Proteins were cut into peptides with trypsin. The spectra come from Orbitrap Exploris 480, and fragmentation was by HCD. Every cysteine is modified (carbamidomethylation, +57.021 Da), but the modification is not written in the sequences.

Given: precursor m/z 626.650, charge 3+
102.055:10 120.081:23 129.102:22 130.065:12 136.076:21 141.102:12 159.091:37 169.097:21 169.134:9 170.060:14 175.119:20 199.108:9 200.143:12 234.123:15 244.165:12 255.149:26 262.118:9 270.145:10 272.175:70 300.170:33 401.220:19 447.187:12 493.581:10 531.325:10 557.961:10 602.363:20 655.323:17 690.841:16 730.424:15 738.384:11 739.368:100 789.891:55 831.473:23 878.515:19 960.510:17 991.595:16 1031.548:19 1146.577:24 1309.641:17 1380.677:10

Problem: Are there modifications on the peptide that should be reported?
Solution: The answer is no.

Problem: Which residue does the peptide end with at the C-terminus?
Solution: Arginine, written R.

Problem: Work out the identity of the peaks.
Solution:
y1 175.12
y4 531.33
y5 602.36
y6 730.42
y7 831.47
y8 960.51
y9 1031.55
y10 1146.58
y11 1309.64
y11 2+ 655.32
y12 1380.68
y12 2+ 690.84
y13 2+ 739.37
y14 2+ 789.89
b2 300.17
b3 401.22
a2 272.18
PA-CO internal 141.10
PA internal 169.10
TP internal 199.11
TPA internal 270.15
PAYD internal 447.19
imm. E 102.06
imm. Y 136.08
imm. W 159.09

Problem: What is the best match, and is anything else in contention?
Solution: WLTPAYDAETQAEVKR, very strong

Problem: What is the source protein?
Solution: Phosphoglucomutase phosphomannomutase (BT_1548, Q8A7H6, Bacteroides thetaiotaomicron), residues 17 to 32 (not unique: other genes encoding it, 10).